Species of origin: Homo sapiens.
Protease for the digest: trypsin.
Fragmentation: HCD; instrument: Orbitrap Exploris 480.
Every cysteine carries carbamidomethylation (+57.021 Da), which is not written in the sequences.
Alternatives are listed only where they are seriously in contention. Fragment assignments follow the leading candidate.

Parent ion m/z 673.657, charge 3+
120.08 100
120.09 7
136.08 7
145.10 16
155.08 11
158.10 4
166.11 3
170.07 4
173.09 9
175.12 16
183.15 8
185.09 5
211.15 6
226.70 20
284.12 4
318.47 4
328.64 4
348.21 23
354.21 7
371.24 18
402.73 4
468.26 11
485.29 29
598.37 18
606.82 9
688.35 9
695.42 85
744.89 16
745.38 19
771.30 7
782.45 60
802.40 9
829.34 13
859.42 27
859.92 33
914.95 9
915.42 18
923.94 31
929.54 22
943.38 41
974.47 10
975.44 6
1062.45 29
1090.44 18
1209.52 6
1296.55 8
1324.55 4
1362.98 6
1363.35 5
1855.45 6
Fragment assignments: no ion series assigned
Possible sequences: unassigned